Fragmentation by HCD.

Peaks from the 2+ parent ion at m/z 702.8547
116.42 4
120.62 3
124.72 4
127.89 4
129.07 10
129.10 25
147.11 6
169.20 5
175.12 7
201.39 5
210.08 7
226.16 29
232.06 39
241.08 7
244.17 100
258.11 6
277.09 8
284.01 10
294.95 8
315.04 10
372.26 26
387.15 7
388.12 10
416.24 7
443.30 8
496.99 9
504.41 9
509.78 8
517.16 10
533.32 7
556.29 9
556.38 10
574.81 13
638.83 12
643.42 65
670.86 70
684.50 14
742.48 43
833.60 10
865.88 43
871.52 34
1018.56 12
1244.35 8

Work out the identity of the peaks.
147.11 -> y1 +K | 244.17 -> y2 +P | 372.26 -> y3 +K | 443.30 -> y4 +A | 556.38 -> y5 +L | 643.42 -> y6 +S | 742.48 -> y7 +V | 871.52 -> y8 +E | 1018.56 -> y9 +M(ox) | 509.78 -> y9^2+ | 638.83 -> y11^2+ +EE | 129.07 -> b2 +GA | 258.11 -> b3 +E | 387.15 -> b4 +E | 129.10 -> y1-H2O | 226.16 -> y2-H2O | 670.86 -> prec-CH4SO^2+ | 277.09 -> internal-EM(ox)

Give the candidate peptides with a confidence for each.
  GAEEM(ox)EVSLAKPK 0.99

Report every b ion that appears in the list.
b2, b3 and b4.